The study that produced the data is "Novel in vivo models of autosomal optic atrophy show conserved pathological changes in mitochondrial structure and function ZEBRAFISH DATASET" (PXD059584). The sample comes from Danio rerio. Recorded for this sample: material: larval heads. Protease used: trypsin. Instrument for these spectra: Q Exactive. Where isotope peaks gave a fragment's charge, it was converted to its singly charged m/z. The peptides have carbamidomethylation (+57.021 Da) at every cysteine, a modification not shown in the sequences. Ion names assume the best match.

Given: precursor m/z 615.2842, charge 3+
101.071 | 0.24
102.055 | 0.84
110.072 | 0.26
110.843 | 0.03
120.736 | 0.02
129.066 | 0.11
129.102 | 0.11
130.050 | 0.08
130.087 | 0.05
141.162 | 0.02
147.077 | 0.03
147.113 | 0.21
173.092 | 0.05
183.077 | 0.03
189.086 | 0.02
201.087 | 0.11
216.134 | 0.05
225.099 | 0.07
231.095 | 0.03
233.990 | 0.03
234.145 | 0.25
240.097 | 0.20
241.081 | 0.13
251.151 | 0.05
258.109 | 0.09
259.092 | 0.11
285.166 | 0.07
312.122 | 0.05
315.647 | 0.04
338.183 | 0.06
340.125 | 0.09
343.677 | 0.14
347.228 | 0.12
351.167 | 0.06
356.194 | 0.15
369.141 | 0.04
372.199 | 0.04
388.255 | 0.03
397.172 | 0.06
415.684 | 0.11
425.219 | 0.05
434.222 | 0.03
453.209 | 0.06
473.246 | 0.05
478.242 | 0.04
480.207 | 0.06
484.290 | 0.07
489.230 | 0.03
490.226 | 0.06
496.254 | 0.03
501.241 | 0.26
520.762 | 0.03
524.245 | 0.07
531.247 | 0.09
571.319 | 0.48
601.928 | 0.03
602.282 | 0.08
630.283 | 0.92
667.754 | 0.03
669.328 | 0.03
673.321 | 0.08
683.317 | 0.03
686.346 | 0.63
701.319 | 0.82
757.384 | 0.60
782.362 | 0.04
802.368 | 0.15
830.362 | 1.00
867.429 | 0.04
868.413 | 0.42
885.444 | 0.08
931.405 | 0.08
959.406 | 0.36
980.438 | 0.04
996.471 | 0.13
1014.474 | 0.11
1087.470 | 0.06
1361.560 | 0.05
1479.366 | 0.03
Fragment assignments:
- 101.071: immonium Q
- 102.055: immonium E
- 110.072: immonium H
- 129.102: y1-H2O
- 130.087: y1-NH3
- 147.113: y1
- 173.092: internal EA-CO
- 183.077: internal EA-H2O
- 201.087: internal EA
- 216.134: y2-H2O
- 225.099: internal SH
- 234.145: y2
- 240.097: internal EQ-H2O
- 241.081: internal EE-H2O
- 251.151: internal HL
- 258.109: internal EQ
- 259.092: internal EE
- 285.166: b2
- 315.647: b5 2+
- 338.183: internal SHL
- 340.125: internal N[Deamidated]SH
- 343.677: y6 2+
- 347.228: y3
- 351.167: b6 2+
- 372.199: b3
- 415.684: b7 2+
- 434.222: y8-H2O 2+
- 453.209: internal N[Deamidated]SHL
- 473.246: a4
- 480.207: b8 2+
- 484.290: y4
- 501.241: b4
- 571.319: y5
- 630.283: b5
- 683.317: b6-H2O
- 686.346: y6
- 701.319: b6
- 757.384: y7
- 802.368: a7
- 830.362: b7
- 867.429: y8-H2O
- 868.413: y8-NH3
- 885.444: y8
- 931.405: a8
- 959.406: b8
- 996.471: y9-H2O
- 1014.474: y9
- 1087.470: b9
Top candidate: RQSEEAEEQAN[Deamidated]SHLSK, almost certain, 99%
Modified residues: deamidation on N11 | Share of listed intensity explained: 87% | Bond coverage: 14 of 15